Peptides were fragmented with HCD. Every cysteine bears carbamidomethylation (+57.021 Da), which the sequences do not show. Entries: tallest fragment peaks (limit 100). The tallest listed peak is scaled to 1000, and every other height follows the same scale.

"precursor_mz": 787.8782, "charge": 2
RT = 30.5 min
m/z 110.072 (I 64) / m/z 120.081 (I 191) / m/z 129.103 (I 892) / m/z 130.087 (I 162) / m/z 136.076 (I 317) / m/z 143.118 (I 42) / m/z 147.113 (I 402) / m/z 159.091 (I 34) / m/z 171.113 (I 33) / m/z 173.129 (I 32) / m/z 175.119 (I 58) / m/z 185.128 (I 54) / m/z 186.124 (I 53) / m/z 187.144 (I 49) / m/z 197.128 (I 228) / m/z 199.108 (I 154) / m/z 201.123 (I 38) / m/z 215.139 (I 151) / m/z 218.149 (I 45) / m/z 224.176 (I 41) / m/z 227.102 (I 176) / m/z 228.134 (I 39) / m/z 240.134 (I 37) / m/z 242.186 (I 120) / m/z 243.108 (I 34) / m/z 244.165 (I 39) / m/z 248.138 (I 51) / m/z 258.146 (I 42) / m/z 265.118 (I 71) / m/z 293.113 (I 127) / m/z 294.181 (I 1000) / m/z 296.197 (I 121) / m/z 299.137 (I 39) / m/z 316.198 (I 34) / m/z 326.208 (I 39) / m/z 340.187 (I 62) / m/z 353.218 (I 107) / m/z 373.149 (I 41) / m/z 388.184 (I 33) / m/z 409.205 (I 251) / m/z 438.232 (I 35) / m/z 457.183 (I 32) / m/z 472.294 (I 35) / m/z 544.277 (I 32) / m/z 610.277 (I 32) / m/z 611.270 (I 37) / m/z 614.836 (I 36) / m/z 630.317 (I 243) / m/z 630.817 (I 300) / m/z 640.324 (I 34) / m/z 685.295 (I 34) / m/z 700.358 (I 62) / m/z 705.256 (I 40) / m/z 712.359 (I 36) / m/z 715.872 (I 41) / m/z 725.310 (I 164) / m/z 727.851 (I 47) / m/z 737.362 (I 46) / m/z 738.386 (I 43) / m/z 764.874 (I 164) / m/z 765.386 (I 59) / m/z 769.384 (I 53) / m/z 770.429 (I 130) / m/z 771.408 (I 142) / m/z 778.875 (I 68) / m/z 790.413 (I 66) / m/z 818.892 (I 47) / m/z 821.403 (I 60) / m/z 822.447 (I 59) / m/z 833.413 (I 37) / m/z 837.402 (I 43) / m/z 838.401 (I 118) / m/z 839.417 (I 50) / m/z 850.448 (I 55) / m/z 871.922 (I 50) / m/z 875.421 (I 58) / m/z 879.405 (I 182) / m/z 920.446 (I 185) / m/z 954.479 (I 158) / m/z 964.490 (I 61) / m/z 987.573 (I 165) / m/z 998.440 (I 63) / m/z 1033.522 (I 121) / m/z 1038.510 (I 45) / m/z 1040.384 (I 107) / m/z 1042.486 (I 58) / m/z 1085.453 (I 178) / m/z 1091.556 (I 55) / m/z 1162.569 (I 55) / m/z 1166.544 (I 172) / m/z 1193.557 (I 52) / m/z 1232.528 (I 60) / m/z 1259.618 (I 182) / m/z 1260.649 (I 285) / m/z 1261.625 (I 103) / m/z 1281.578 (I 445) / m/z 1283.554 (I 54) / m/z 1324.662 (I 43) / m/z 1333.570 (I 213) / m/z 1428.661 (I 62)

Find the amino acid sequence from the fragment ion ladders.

Precursor: m/z 787.8782; charge: 2+; neutral mass: 1573.742 Da.

y series read C-terminus first; origin at water plus a proton (19.018):
y1 147.113: +128.095 = K
y2 294.181: +147.068 = F
y3 409.205: +115.024 = possibly D
y5 611.270: +202.065 = a gap that may be A + M, or D + S (this step gives no order)
y(n) 725.310: +114.040 = possibly N, or G + G
y(n) 838.401: +113.091 = L/I
y(n) 998.440: +160.039 = C(+57.02)
y(n) 1085.453: +87.013 = S
y(n) 1232.528: +147.075 = F
y(n) 1333.570: +101.042 = T
Last y ion to whole peptide (MH+): 241.18 = a gap that may be K + L/I (this step gives no order)

Take a proton (1.007) as the start and read the b series from the N-terminus:
b2 242.186: +241.179 = a gap that may be K + L/I (this step gives no order)
b(n) 737.362: +495.176 = a gap, left open
b(n) 850.448: +113.086 = L/I
b(n) 964.490: +114.042 = possibly N, or G + G
b(n) 1166.544: +202.054 = a gap that may be D + S (this step gives no order)
b(n) 1281.578: +115.034 = possibly D
b(n) 1428.661: +147.083 = F
Spacing between the final b ion and MH+ minus water: 128.08 = K

That gives {241.179}TFSCL{114.042}{202.054}{115.034}FK; these steps do not settle the rest. Read L as L or I.

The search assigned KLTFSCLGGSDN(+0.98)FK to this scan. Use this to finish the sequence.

Gap 241.179 -> KL (241.179)
Gap 114.042 -> GG (114.043)
Gap 202.054 -> SD (202.059)
Gap 115.034 -> N(+0.98) (115.027)
The peptide's calculated mass is 1573.745 Da.

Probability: 99%
Fragment ions: 120.081 (immonium F), 129.103 (y(1)-18), 130.087 (y(1)-17), 147.113 (y(1)), 224.176 (b(2)-18), 228.134 (int(LGG)), 242.186 (b(2)), 294.181 (y(2)), 326.208 (b(3)-17), 409.205 (y(3)), 472.294 (b(4)-18), 611.270 (y(5)), 725.310 (y(7)), 737.362 (b(6)), 778.875 (precursor-18^2), 833.413 (b(7)-17), 838.401 (y(8)), 850.448 (b(7)), 964.490 (b(9)), 998.440 (y(9)), 1033.522 (b(10)-18), 1085.453 (y(10)), 1166.544 (b(11)), 1232.528 (y(11)), 1281.578 (b(12)), 1333.570 (y(12)), 1428.661 (b(13))